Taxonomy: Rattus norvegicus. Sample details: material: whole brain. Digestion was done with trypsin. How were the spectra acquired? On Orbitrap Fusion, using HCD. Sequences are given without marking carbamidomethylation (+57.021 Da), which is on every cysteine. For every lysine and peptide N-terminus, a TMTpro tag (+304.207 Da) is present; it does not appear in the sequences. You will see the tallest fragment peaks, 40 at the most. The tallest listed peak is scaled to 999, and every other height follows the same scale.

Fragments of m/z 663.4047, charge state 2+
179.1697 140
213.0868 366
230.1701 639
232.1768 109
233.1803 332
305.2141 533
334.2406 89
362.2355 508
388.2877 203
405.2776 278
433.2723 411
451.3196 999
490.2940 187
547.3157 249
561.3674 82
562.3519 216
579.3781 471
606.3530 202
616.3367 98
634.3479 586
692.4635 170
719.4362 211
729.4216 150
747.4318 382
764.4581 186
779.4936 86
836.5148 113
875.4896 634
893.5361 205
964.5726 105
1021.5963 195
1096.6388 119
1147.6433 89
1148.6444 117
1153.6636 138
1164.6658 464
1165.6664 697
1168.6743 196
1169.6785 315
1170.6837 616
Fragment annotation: intact tag at 305.2141, a1 at 334.2406, b1 at 362.2355, a2 at 405.2776, b2 at 433.2723, y1 at 451.3196, b3 at 490.2940, b4 at 547.3157, y2-H2O at 561.3674, y2-NH3 at 562.3519, y2 at 579.3781, a5 at 606.3530, b5-H2O at 616.3367, b5 at 634.3479, y3 at 692.4635, a6 at 719.4362, b6-H2O at 729.4216, b6 at 747.4318, y4 at 779.4936, y5 at 836.5148, b7 at 875.4896, y6 at 893.5361, y7 at 964.5726
Putative peptide: GAGGSLQK, 99%
PTMs: only the fixed ones | Chemical formula: C45[13C]14H102N12[15N]4O17 | Monoisotopic mass: 1324.7960 Da | Mass error: -0.9 ppm | Matched intensity: 59% | Bond coverage: 7 of 7 | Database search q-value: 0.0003 | Source protein: Secretory carrier-associated membrane protein 4 (Scamp4, Q9ET20) | Species: Rattus norvegicus | Order not shown by the fragments: none